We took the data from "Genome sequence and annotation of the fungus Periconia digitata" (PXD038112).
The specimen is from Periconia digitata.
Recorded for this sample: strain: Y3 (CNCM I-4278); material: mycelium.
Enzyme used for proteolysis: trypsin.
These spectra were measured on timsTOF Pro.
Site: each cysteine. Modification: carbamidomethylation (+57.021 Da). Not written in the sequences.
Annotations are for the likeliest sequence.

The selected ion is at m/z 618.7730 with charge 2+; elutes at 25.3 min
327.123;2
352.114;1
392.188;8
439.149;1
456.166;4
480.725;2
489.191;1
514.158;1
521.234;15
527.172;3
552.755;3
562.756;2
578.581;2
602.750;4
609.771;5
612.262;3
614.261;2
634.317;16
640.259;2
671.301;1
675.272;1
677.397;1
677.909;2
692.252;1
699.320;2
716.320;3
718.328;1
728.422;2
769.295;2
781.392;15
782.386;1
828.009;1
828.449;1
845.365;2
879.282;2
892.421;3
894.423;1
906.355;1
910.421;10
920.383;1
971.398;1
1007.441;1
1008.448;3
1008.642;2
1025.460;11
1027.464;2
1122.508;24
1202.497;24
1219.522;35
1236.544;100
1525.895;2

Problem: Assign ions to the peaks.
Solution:
1236.544: p
1122.508: y10
634.317: y6
521.234: y5
781.392: y7
1025.460: y9
910.421: y8
392.188: y4
609.771: p-H2O^2
456.166: b4
716.320: b6
892.421: y8-H2O
552.755: y10-H2O^2
1008.448: y9-NH3
845.365: b7
327.123: b3
489.191: int. PDEF
439.149: b4-NH3
1007.441: y9-H2O

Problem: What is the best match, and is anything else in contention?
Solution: NPDEFIEMGGK (almost certain, 99%)

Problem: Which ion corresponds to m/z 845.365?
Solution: Peak at m/z 845.365, assigned b7: the first 7 residues (NPDEFIE), charge 1+.

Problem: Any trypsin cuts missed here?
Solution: No, none.

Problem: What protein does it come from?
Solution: Pkinase-domain-containing protein (PDIGIT_LOCUS14877, A0A9W4XZ86), residues 631 to 641.

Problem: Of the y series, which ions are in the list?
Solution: y4, y5, y6, y7, y8, y9 and y10.